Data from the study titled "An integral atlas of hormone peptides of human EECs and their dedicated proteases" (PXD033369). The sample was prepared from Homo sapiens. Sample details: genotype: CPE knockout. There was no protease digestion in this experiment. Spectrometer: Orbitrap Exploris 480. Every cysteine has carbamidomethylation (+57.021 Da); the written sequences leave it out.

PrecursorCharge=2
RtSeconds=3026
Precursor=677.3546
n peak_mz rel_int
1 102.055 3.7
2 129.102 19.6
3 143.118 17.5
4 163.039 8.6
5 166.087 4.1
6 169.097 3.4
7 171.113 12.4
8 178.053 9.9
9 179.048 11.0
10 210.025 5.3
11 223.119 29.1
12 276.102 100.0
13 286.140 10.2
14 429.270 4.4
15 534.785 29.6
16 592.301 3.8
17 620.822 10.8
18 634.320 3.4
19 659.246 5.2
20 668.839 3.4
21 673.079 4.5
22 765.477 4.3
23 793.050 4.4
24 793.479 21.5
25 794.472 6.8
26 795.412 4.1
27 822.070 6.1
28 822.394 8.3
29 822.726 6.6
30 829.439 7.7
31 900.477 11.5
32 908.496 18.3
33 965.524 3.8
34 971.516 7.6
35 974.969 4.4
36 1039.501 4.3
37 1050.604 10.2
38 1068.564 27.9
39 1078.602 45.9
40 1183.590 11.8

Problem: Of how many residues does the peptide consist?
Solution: A total of 13 residues.

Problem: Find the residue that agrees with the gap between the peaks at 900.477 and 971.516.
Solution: Taking the difference yields 71.039, in agreement with alanine (A), residue mass 71.037.

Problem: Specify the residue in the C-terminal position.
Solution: Cysteine [C].

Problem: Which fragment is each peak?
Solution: 179.05 is y1, 276.10 is y2, 829.44 is y7, 900.48 is y8, 971.52 is y9, 1068.56 is y10, 534.79 is y10^2, 1183.59 is y11, 592.30 is y11^2, 171.11 is b2, 286.14 is b3, 795.41 is b8, 908.50 is b9, 965.52 is b10, 1078.60 is b11, 143.12 is a2, 1050.60 is a11, 668.84 is precursor-NH3^2, 169.10 is int(PA)

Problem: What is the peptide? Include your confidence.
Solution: AVDPAANRLGLPC (confidence 0.99)

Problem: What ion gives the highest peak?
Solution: The peak at m/z 276.102 comes from y2, that is, the last 2 residues (PC), charge 1+.

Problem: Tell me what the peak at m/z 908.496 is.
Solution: Identity of m/z 908.496: b9 - the first 9 residues (AVDPAANRL), charge 1+.

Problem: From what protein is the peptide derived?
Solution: Neuropeptide W (NPW, Q8N729), residues 147 to 159.